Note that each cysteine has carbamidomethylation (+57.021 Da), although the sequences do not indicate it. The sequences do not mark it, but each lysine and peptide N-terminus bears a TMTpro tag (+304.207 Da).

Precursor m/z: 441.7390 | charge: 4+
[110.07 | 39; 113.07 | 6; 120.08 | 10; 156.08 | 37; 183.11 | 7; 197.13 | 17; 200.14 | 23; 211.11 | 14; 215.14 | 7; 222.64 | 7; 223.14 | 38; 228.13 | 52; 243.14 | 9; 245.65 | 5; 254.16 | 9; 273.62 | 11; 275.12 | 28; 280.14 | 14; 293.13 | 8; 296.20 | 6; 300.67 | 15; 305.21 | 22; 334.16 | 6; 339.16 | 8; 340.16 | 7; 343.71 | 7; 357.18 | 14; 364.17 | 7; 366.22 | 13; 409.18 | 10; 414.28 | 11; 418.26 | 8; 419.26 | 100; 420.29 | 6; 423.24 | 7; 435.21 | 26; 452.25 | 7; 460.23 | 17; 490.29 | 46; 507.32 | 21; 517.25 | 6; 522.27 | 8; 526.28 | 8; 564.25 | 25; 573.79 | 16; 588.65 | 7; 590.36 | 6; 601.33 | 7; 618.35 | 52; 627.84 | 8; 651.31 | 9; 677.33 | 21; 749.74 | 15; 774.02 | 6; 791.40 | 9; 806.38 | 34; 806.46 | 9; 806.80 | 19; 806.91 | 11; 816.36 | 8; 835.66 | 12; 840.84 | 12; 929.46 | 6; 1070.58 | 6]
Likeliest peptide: NAQLNIELEAAHH
Conf.: very high, 99%
Formula: C70[13C]7H123N21[15N]2O24
Calculated mass: 1762.9287 Da
Matched intensity: 62%
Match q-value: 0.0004
Explained peaks: 156.08: y1 | 293.13: y2 | 364.17: y3 | 435.21: y4 | 564.25: y5 | 677.33: y6 | 806.38: y7 | 460.23: y8++ | 517.25: y9++ | 573.79: y10++ | 419.26: b1 | 490.29: b2 | 618.35: b3 | 275.12: y2-H2O | 273.62: y5-H2O++ | 1070.58: b7-NH3 | 590.36: a3 | 588.65: p+++ | 200.14: int(LN-CO) | 228.13: int(LN) | 280.14: int(AAH) | 339.16: int(NIE-H2O) | 357.18: int(NIE) | 409.18: int(EAAH) | 110.07: Imm-H | 305.21: intact tag

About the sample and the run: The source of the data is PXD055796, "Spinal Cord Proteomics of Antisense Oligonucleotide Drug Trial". Sample organism: Homo sapiens. Enzymatic digestion was performed using trypsin. Fragmentation by HCD; spectra measured on Orbitrap Astral.